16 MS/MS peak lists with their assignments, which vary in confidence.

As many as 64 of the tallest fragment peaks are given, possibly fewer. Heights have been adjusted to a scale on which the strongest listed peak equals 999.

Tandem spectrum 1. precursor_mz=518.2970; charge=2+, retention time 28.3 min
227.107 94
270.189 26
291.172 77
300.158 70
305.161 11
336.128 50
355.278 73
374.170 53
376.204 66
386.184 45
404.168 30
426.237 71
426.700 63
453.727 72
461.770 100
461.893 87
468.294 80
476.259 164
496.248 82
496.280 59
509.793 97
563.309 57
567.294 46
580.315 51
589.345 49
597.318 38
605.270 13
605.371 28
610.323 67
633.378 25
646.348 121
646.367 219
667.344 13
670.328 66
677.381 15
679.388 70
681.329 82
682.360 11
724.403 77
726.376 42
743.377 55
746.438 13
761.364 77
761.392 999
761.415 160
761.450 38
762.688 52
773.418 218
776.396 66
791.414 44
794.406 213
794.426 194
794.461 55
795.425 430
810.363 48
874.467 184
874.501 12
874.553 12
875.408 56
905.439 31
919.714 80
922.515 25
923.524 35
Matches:
#1 LKDVM[Oxidation]ASKK (confidence 70%)
Peak labels: 761.392 is b7+, 794.406 is y7+, 509.793 is prec-NH3++, 679.388 is y6+, 776.396 is y7-H2O+, 743.377 is b7-H2O+, 580.315 is y5+, 922.515 is y8+

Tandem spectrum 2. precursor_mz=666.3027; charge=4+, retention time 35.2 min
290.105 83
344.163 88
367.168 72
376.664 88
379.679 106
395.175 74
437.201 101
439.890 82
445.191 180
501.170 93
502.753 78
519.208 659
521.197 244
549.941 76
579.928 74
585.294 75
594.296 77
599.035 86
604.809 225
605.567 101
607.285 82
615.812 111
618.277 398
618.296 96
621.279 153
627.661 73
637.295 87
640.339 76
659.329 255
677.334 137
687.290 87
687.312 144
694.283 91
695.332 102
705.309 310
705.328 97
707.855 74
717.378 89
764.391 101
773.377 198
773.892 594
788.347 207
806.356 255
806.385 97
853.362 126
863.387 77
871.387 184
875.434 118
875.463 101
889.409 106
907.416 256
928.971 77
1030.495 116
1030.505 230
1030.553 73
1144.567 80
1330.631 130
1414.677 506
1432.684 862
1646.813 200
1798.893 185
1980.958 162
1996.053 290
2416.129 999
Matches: unassigned

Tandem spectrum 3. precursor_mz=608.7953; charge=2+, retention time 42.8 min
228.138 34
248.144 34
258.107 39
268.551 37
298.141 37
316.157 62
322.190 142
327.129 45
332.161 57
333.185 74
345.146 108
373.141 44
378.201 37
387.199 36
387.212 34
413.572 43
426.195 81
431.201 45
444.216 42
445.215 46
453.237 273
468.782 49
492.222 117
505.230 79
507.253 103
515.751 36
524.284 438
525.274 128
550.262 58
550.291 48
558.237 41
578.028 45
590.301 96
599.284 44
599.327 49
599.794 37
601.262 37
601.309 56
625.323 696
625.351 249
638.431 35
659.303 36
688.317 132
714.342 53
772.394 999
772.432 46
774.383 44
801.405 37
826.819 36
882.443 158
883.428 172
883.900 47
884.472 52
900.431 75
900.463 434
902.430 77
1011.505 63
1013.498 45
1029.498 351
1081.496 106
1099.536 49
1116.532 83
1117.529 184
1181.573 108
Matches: no reliable match

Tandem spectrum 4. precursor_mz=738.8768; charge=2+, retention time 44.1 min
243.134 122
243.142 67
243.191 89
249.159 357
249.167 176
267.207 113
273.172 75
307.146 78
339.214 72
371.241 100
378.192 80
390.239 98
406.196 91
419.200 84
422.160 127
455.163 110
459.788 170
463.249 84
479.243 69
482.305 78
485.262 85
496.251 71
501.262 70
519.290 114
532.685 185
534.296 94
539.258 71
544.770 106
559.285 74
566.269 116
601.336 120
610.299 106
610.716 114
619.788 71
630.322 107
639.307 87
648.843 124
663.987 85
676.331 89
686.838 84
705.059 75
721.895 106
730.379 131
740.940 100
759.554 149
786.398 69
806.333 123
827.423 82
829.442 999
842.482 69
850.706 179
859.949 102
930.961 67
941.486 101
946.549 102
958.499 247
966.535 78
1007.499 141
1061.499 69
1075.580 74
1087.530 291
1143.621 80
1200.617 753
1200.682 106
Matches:
#1 YIIEEPLEDVEK (confidence 90%)
Modifications: none
Chemical formula: C67H105N13O24
Calculated monoisotopic mass: 1475.7395 Da
Peak labels: 829.442 is y7+, 1200.617 is y10+, 1087.530 is y9+, 730.379 is prec-NH3++, 648.843 is y11-NH3++, 519.290 is b4+, 630.322 is b5-H2O+

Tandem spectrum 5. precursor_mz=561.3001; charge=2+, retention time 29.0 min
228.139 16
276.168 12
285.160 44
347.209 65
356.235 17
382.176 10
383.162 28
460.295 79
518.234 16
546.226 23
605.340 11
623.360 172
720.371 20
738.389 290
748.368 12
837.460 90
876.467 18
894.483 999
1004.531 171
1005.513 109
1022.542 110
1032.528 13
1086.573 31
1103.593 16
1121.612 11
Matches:
#1 VQGSYAAAVQK (confidence 90%)
Modifications: none
Chemical formula: C49H80N14O16
Calculated monoisotopic mass: 1120.5877 Da
Source protein: (thale cress) hypothetical protein (AT9943_LOCUS6813, A0A7G2E8L1)
Peak labels: 894.483 is y9+, 1004.531 is y10-H2O+, 1022.542 is y10+, 1005.513 is y10-NH3+, 837.460 is y8+, 285.160 is b3+, 876.467 is y9-H2O+, 356.235 is y3-H2O+, 518.234 is b5-NH3+, 228.139 is b2+, 748.368 is b8+, 1121.612 is prec+

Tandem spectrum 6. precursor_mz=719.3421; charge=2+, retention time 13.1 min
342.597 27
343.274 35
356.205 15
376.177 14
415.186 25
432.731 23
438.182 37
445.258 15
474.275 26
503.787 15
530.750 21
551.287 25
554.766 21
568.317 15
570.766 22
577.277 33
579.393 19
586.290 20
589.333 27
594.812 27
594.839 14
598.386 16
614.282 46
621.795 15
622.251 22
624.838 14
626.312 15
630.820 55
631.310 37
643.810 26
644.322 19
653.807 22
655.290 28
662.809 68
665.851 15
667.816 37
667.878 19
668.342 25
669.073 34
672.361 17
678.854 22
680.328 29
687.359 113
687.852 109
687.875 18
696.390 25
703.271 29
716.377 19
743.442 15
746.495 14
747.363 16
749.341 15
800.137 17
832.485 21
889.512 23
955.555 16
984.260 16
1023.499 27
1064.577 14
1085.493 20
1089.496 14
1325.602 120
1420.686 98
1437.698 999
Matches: unidentified

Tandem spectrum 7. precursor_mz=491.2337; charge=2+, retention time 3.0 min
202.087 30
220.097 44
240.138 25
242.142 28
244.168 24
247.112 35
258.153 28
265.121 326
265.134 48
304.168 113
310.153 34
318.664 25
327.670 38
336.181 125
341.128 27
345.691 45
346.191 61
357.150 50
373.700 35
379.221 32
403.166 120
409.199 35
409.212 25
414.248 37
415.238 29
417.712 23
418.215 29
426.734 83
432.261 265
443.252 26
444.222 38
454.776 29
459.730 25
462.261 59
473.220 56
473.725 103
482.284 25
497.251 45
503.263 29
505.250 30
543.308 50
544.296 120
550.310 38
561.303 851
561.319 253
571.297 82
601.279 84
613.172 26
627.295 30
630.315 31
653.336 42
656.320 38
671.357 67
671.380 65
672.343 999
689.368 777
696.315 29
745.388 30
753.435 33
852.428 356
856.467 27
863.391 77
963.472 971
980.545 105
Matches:
#1 EYQEKER (confidence 70%)
Peak labels: 672.343 is y5-NH3+, 561.303 is y4+, 689.368 is y5+, 852.428 is y6+, 265.121 is a2+, 432.261 is y3+, 336.181 is y5-H2O++, 403.166 is b3-H2O+, 671.357 is y5-H2O+, 414.248 is y3-H2O+, 415.238 is y3-NH3+, 417.712 is y6-H2O++

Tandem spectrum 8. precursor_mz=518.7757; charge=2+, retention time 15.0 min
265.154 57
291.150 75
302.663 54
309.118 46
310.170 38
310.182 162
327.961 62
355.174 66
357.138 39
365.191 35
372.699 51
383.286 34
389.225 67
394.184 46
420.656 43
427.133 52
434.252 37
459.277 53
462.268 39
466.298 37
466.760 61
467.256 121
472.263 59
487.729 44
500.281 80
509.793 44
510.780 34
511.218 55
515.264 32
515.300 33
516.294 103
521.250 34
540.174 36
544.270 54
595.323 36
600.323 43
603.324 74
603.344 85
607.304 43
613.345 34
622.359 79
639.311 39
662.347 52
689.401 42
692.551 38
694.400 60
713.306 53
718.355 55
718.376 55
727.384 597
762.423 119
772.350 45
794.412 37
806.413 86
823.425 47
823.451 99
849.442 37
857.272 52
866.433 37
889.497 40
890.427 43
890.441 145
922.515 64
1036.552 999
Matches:
#1 NVERLDYK (confidence 90%)
Modifications: none
Chemical formula: C45H73N13O15
Calculated monoisotopic mass: 1035.5349 Da
Peak labels: 1036.552 is prec+, 727.384 is b6+, 310.182 is y2+, 890.441 is b7+, 823.451 is y6+, 806.413 is y6-NH3+, 922.515 is y7+, 694.400 is y5+, 595.323 is b5-NH3+

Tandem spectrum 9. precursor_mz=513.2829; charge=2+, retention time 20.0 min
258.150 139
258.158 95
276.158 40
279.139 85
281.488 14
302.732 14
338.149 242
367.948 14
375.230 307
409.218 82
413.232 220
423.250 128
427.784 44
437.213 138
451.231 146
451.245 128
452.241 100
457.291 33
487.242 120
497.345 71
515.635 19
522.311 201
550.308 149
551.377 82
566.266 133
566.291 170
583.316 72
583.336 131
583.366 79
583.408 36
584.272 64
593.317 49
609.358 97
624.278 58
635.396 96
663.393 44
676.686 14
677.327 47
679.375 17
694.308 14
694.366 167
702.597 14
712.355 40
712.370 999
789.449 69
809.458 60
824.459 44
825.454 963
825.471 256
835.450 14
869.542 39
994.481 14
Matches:
#1 SLIEAHVEK (confidence 80%)
Peak labels: 825.454 is y7+, 375.230 is y3+, 338.149 is internal-EAH, 413.232 is y7++, 566.291 is y5-NH3+, 694.366 is y6-H2O+, 451.231 is internal-IEAH, 258.150 is y2-H2O+, 583.316 is y5+, 276.158 is y2+, 712.355 is y6+

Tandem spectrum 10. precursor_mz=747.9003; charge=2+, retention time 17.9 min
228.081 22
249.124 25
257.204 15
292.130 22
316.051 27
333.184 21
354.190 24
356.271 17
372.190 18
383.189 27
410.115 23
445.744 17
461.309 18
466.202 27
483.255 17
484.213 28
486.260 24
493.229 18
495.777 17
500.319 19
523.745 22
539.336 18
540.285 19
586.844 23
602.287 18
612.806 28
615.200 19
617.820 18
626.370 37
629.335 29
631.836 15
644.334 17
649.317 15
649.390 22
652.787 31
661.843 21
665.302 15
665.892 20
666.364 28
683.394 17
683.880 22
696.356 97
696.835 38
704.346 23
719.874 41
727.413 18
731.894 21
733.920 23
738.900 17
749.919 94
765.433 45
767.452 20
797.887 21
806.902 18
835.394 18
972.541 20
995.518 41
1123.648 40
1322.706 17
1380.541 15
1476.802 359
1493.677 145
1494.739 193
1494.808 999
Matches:
#1 ENKKETYSNIIR (confidence 50%)
Peak labels: 765.433 is y6+, 995.518 is y8+, 629.335 is b5+, 372.190 is b3+, 483.255 is b4-NH3+, 738.900 is prec-H2O++

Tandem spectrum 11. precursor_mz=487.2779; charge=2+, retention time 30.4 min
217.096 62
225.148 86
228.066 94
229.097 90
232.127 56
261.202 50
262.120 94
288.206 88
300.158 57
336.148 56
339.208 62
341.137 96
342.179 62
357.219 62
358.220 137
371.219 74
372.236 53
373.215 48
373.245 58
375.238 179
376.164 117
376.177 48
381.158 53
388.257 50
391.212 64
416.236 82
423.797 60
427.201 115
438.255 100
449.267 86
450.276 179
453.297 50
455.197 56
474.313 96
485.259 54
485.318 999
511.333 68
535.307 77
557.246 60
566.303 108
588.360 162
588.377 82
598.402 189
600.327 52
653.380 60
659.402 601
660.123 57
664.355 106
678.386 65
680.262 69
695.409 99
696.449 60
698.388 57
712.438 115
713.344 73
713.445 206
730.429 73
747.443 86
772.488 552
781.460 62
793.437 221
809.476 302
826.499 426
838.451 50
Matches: no peptide assigned

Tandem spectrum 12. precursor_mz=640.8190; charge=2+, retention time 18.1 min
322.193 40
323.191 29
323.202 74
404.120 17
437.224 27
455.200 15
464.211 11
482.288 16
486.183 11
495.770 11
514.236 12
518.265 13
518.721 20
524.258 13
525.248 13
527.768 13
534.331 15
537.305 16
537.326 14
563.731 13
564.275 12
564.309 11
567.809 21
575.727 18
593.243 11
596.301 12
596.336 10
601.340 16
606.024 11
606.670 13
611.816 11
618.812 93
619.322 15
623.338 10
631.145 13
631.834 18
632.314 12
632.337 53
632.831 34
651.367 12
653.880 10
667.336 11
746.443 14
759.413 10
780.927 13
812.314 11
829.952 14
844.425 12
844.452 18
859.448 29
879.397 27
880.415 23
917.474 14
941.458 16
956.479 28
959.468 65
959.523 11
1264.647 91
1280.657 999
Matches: no confident match

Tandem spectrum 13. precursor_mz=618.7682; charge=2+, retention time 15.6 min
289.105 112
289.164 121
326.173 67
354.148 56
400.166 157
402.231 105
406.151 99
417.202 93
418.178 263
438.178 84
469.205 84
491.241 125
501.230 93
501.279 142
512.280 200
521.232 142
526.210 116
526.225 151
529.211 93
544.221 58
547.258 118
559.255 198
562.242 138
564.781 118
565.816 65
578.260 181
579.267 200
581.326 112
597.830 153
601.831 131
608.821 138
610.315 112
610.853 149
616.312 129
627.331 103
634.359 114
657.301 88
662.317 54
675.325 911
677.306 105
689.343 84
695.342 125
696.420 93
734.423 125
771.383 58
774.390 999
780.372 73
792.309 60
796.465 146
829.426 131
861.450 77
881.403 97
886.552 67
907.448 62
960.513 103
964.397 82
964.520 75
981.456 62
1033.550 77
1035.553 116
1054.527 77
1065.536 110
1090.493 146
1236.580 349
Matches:
#1 GSSC[Carbamidomethyl]AVPGC[Carbamidomethyl]DVK (confidence 80%)
Peak labels: 774.390 is y7+, 675.325 is y6+, 418.178 is internal-SC[Carbamidomethyl]AV, 578.260 is y5+, 521.232 is y4+, 529.211 is internal-PGC[Carbamidomethyl]DV, 657.301 is y6-H2O+, 544.221 is b6-H2O+

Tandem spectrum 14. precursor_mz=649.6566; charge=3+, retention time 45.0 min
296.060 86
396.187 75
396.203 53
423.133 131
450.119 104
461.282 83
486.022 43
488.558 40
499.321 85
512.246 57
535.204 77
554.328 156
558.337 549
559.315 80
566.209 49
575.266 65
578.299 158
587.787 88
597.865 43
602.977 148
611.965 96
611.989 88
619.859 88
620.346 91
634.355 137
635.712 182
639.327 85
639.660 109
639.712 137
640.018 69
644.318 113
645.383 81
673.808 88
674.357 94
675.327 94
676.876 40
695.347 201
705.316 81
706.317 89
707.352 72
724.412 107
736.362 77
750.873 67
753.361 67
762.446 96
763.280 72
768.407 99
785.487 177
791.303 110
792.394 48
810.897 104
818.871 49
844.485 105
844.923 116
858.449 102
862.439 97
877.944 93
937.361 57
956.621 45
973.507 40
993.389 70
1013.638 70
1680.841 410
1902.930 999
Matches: no confident match

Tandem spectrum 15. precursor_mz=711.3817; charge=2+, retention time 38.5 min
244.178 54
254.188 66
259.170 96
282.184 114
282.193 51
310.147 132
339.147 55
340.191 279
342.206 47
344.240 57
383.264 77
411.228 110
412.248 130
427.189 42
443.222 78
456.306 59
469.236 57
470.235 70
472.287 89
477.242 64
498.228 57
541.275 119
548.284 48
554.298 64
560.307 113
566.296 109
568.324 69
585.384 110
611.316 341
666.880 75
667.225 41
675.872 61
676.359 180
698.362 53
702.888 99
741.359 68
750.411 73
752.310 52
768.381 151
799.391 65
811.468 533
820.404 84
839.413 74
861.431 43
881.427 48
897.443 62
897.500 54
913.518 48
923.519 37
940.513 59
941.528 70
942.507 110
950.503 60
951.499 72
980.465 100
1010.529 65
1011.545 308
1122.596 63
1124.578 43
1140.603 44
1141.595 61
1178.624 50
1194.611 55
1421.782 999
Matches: none found

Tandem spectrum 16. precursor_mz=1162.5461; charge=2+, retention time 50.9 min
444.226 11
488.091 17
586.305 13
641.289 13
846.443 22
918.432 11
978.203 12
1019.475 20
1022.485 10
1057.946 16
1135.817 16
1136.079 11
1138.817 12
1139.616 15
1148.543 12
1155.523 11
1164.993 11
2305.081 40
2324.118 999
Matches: unassigned

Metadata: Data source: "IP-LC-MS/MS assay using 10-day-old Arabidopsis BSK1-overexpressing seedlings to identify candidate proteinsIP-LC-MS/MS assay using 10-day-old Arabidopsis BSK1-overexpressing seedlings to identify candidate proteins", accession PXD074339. Sample source (organism): Arabidopsis thaliana. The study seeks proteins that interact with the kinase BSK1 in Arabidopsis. Conditions of this sample: material: seedlings; time: 10 days; extract: anti-GFP immunoprecipitation. Proteins were digested with trypsin. Acquisition details: instrument timsTOF Pro, fragmentation CID.